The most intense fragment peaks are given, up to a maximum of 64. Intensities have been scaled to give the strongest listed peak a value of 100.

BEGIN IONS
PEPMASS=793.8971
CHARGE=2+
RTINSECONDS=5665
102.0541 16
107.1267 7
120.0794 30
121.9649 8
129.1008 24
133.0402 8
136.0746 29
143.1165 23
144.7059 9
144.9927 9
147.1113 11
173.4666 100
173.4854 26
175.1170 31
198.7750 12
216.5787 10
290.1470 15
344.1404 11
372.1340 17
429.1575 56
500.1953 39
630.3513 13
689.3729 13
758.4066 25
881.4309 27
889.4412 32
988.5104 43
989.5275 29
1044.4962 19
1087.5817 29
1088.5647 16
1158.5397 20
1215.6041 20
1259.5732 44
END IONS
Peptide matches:
  [Acetyl]-AEEGAVVMQQIVDR | almost certain, 99%
Modifications: acetylation on the N-terminus | Chemical formula: C66H111N19O24S | Calculated monoisotopic mass: 1585.7770 Da | Mass error: +1.7 ppm | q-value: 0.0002 | Precursor neutral mass: 1585.780 Da
Fragment ions: 102.0541 -> immonium E | 175.1170 -> y(1) | 290.1470 -> y(2) | 344.1404 -> a(3) | 372.1340 -> b(3) | 429.1575 -> b(4) | 500.1953 -> b(5) | 630.3513 -> y(5) | 758.4066 -> y(6) | 889.4412 -> y(7) | 988.5104 -> y(8) | 1087.5817 -> y(9)

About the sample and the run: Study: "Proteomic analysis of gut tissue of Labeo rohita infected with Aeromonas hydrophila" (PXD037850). Sample origin: Labeo rohita. Experimental condition: material: intestine tissue; treatment: vehicle (PBS injection); time: 48 hours post infection. The proteins had been digested by trypsin. The measurements used Orbitrap Fusion as the mass spectrometer and HCD for fragmentation.